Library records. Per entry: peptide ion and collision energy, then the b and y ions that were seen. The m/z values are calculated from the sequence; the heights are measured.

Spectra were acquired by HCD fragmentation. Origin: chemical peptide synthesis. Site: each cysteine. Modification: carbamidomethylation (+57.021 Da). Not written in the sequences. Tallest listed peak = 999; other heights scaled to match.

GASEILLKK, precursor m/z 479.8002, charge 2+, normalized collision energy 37
BEGIN PEAKS
129.07 [739] [b2]
147.11 [519] [y1]
216.10 [230] [b3]
275.21 [999] [y2]
307.73 [30] [y5²⁺]
345.14 [120] [b4]
372.25 [40] [y6²⁺]
388.29 [559] [y3]
415.77 [210] [y7²⁺]
451.29 [90] [y8²⁺]
458.22 [100] [b5]
501.38 [719] [y4]
571.31 [30] [b6]
614.46 [829] [y5]
743.50 [290] [y6]
830.53 [579] [y7]
END PEAKS

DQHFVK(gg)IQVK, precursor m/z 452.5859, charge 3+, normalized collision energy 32
BEGIN PEAKS
147.11 [519] [y1]
244.09 [120] [b2]
244.17 [40] [y4²⁺]
246.18 [579] [y2]
365.23 [60] [y5²⁺]
374.24 [430] [y3]
381.15 [749] [b3]
414.77 [30] [y6²⁺]
435.22 [80] [b6²⁺]
487.32 [999] [y4]
491.76 [20] [b7²⁺]
528.22 [589] [b4]
556.83 [160] [y8²⁺]
627.29 [420] [b5]
729.46 [180] [y5]
828.53 [60] [y6]
869.43 [50] [b6]
975.60 [40] [y7]
END PEAKS

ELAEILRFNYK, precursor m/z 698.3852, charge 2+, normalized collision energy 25
BEGIN PEAKS
147.11 [490] [y1]
243.13 [589] [b2]
310.18 [480] [y2]
314.17 [270] [b3]
424.22 [180] [y3]
443.21 [450] [b4]
477.28 [110] [y7²⁺]
541.80 [240] [y8²⁺]
543.80 [100] [b9²⁺]
556.30 [210] [b5]
571.29 [230] [y4]
577.32 [999] [y9²⁺]
625.33 [90] [b10²⁺]
633.86 [579] [y10²⁺]
669.38 [70] [b6]
727.39 [400] [y5]
825.48 [220] [b7]
840.47 [609] [y6]
953.56 [410] [y7]
972.55 [100] [b8]
1082.60 [380] [y8]
1086.59 [450] [b9]
1153.64 [619] [y9]
1249.66 [410] [b10]
END PEAKS

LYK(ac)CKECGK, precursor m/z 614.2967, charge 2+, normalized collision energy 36
BEGIN PEAKS
147.11 [140] [y1]
204.13 [280] [y2]
277.15 [140] [b2]
364.16 [509] [y3]
391.17 [30] [y6²⁺]
447.26 [240] [b3]
476.22 [779] [y7²⁺]
493.21 [360] [y4]
557.75 [779] [y8²⁺]
607.29 [20] [b4]
621.30 [400] [y5]
781.33 [999] [y6]
864.43 [60] [b6]
951.44 [889] [y7]
1024.46 [20] [b7]
1114.50 [180] [y8]
END PEAKS

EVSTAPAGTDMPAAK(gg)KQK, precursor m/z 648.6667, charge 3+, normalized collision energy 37
BEGIN PEAKS
138.09 [40] [y2²⁺]
147.11 [90] [y1]
229.12 [180] [b2]
275.17 [80] [y2]
316.15 [30] [b3]
358.72 [20] [y5²⁺]
403.27 [170] [y3]
442.77 [110] [y7²⁺]
508.29 [50] [y8²⁺]
616.33 [30] [y10²⁺]
644.84 [150] [y11²⁺]
680.36 [120] [y12²⁺]
716.44 [150] [y5]
728.88 [480] [y13²⁺]
764.40 [60] [y14²⁺]
787.48 [100] [y6]
884.53 [999] [y7]
1015.57 [290] [y8]
1130.60 [150] [y9]
1231.65 [80] [y10]
1288.67 [180] [y11]
1359.70 [80] [y12]
END PEAKS

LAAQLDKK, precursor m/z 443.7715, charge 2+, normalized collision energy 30
BEGIN PEAKS
147.11 [290] [y1]
185.13 [549] [b2]
256.17 [40] [b3]
275.21 [450] [y2]
351.71 [320] [y6²⁺]
384.22 [80] [b4]
387.23 [240] [y7²⁺]
390.23 [90] [y3]
503.32 [200] [y4]
612.34 [30] [b6]
631.38 [180] [y5]
702.41 [999] [y6]
773.45 [589] [y7]
END PEAKS

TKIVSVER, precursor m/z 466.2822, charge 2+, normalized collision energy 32
BEGIN PEAKS
175.12 [240] [y1]
230.15 [290] [b2]
304.16 [10] [y2]
343.23 [150] [b3]
403.23 [30] [y3]
415.76 [50] [y7²⁺]
442.30 [20] [b4]
490.26 [250] [y4]
589.33 [689] [y5]
702.41 [999] [y6]
830.51 [20] [y7]
END PEAKS

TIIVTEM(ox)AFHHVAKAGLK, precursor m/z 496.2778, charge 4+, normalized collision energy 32
BEGIN PEAKS
147.11 [120] [y1]
215.14 [370] [b2]
260.20 [30] [y2]
317.22 [60] [y3]
328.22 [40] [b3]
388.26 [100] [y4]
412.26 [50] [y8²⁺]
442.58 [10] [y12³⁺]
480.79 [80] [y9²⁺]
516.35 [50] [y5]
519.27 [140] [y14³⁺]
552.30 [80] [y15³⁺]
554.32 [50] [y10²⁺]
587.39 [110] [y6]
589.84 [110] [y11²⁺]
589.99 [20] [y16³⁺]
663.36 [250] [y12²⁺]
686.46 [80] [y7]
727.88 [180] [y13²⁺]
778.41 [999] [y14²⁺]
823.51 [110] [y8]
827.94 [230] [y15²⁺]
960.57 [70] [y9]
1107.64 [10] [y10]
END PEAKS

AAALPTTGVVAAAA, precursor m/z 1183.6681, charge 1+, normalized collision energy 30
BEGIN PEAKS
143.08 [120] [b2]
214.12 [609] [b3]
327.20 [330] [b4]
402.23 [40] [y5]
424.26 [90] [b5]
525.30 [100] [b6]
626.35 [999] [b7]
683.37 [430] [b8]
782.44 [669] [b9]
857.47 [430] [y10]
881.51 [420] [b10]
952.55 [330] [b11]
970.56 [50] [y11]
1023.58 [170] [b12]
1094.62 [70] [b13]
END PEAKS

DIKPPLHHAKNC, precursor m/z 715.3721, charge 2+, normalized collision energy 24
BEGIN PEAKS
179.05 [30] [y1]
229.12 [40] [b2]
293.09 [100] [y2]
357.21 [100] [b3]
421.19 [70] [y3]
454.27 [40] [b4]
492.22 [70] [y4]
537.27 [490] [y9²⁺]
569.33 [90] [b10²⁺]
601.32 [410] [y10²⁺]
626.35 [140] [b11²⁺]
629.28 [110] [y5]
657.86 [480] [y11²⁺]
664.40 [50] [b6]
766.34 [70] [y6]
801.46 [70] [b7]
879.43 [10] [y7]
938.52 [50] [b8]
976.48 [80] [y8]
1009.56 [40] [b9]
1073.53 [999] [y9]
1137.65 [60] [b10]
END PEAKS